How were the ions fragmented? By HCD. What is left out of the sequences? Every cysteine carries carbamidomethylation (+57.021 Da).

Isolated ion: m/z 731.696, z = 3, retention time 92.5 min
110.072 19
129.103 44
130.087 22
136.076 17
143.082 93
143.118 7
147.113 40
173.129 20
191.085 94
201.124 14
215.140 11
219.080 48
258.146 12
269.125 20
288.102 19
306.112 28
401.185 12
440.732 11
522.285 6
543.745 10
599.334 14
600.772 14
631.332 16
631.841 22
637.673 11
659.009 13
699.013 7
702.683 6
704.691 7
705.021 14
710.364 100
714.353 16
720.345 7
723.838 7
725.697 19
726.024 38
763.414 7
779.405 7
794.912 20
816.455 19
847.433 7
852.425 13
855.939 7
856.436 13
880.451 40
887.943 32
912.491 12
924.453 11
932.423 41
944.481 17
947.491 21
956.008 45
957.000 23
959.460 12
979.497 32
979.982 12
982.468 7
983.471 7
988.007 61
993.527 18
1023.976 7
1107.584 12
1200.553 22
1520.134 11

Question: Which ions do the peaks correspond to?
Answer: y1 147.11 | y6 779.41 | y7 880.45 | y7(2+) 440.73 | y8 993.53 | y9 1107.58 | y11(2+) 631.33 | y14(2+) 794.91 | y15(2+) 852.43 | y16(2+) 887.94 | y17(2+) 944.48 | y18(2+) 988.01 | y19(3+) 702.68 | b2 219.08 | b3 306.11 | b9 932.42 | b11(2+) 543.75 | b12 1200.55 | b12(2+) 600.77 | b18(2+) 959.46 | b19(2+) 1023.98 | y1-H2O 129.10 | y1-NH3 130.09 | y2-H2O 258.15 | y7-CH4SO 816.46 | y11-CH4SO(2+) 599.33 | y16-CH4SO(2+) 855.94 | y17-CH4SO(2+) 912.49 | y18-CH4SO(2+) 956.01 | y18-NH3(2+) 979.50 | b3-H2O 288.10 | b4-H2O 401.19 | a2 191.09 | prec-CH4SO(3+) 710.36 | prec-H2O(3+) 725.70 | prec-NH3(3+) 726.02 | int(SL-CO) 173.13 | int(SL) 201.12 | int(IT) 215.14 | int(GNP) 269.13 | y16-CH4SO(2+) 13C 856.44

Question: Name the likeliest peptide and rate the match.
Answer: SMSLADRGNPGNITSRLM[+15.9949]EK (firm)